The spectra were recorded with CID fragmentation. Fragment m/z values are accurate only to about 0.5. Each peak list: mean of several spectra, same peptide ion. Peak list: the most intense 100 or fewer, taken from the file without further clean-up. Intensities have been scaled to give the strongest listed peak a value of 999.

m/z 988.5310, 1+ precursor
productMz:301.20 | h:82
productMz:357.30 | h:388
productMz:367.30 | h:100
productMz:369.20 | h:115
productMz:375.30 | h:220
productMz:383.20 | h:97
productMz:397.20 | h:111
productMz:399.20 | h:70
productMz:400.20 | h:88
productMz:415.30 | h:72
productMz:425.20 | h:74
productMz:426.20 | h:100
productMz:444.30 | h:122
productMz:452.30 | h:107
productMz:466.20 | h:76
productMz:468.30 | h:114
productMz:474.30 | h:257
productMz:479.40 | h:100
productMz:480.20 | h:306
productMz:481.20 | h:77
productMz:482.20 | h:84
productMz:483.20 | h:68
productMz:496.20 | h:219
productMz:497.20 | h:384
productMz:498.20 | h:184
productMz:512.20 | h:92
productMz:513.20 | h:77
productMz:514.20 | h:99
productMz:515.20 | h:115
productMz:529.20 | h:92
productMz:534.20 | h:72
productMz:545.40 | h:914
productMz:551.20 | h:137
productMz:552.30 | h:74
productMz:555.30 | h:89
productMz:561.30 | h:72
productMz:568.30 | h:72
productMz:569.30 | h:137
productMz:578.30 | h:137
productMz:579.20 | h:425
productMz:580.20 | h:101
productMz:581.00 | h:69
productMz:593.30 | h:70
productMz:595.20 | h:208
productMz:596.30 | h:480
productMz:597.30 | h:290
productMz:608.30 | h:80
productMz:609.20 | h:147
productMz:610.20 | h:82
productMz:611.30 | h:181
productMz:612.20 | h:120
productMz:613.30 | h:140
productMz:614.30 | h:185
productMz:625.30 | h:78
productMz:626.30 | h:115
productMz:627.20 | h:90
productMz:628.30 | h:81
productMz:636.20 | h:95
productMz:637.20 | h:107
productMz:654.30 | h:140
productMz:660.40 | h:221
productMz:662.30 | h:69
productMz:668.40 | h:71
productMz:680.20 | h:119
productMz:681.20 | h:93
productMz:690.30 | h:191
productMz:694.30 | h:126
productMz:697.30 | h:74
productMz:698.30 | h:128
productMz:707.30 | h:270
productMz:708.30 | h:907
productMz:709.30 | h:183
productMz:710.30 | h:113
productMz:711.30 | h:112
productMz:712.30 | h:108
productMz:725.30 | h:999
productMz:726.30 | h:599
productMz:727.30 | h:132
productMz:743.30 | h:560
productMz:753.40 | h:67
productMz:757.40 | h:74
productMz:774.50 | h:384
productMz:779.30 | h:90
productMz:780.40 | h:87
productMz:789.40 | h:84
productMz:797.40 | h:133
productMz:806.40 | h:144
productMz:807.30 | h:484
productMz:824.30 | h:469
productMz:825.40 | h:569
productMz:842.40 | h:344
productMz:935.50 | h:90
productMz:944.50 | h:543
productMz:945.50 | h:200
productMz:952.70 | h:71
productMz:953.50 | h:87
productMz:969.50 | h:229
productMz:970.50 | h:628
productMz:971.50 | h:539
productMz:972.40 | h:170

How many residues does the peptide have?
Length: 9 residues.

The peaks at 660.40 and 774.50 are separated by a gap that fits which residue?
Delta = 114.10; match: asparagine (N) (residue mass 114.04).

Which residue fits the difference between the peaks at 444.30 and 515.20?
Between the peaks lies a gap of 70.90, matching alanine (A), for which the residue mass is 71.04.

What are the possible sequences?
{"TLNDAVEVK": 0.99}

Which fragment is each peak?
a3 301.20
y3-H2O 357.30
y3 375.30
b4-H2O 426.20
b4 444.30
y4 474.30
b5-H2O 497.20
b5 515.20
y5 545.40
b6-H2O 596.30
b6 614.30
y6 660.40
b7-H2O 725.30
b7-H2O isotope 726.30
b7 743.30
y7 774.50
b8-NH3 825.40
b8 842.40
parent-H2O 970.50

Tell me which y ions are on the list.
y3, y4, y5, y6 and y7.